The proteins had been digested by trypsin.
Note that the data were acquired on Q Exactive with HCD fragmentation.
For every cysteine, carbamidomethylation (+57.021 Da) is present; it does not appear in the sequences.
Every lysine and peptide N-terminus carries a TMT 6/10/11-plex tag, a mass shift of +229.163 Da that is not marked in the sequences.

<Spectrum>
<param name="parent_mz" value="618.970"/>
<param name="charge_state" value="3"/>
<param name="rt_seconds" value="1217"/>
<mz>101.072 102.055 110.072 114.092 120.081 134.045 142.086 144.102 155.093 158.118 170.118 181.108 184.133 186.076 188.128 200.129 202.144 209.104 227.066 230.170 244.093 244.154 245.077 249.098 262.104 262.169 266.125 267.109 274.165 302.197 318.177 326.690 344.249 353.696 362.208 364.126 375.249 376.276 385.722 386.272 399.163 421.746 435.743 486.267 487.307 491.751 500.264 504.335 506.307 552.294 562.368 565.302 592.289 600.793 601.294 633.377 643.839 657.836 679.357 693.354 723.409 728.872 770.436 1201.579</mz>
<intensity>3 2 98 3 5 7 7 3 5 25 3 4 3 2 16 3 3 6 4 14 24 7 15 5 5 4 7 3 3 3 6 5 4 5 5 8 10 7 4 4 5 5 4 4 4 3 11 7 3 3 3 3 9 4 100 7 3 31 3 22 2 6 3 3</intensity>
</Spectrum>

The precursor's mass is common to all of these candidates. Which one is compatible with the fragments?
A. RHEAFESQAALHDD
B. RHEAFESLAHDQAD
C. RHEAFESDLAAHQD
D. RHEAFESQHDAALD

The answer is C, RHEAFESDLAAHQD. Number of matched b and y ions: 8 for A, 8 for B, 15 for C and 8 for D.

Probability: 0.99
Peaks accounted for:
* 101.072 = immonium Q
* 102.055 = immonium E
* 110.072 = immonium H
* 120.081 = immonium F
* 134.045 = y1
* 181.108 = int. AH-CO
* 209.104 = int. AH
* 230.170 = cleaved tag
* 244.093 = y2-H2O
* 245.077 = y2-NH3
* 249.098 = int. HE-H2O
* 262.104 = y2
* 262.169 = b2²⁺
* 266.125 = int. HQ
* 267.109 = int. HE
* 318.177 = b3-NH3²⁺
* 326.690 = b3²⁺
* 353.696 = b4-NH3²⁺
* 362.208 = b4²⁺
* 386.272 = b1
* 399.163 = y3
* 435.743 = b5²⁺
* 491.751 = b6-NH3²⁺
* 500.264 = b6²⁺
* 506.307 = b2-NH3
* 592.289 = b8-H2O²⁺
* 601.294 = b8²⁺
* 657.836 = b9²⁺
* 693.354 = b10²⁺
* 723.409 = b4
* 728.872 = b11²⁺
* 1201.579 = b8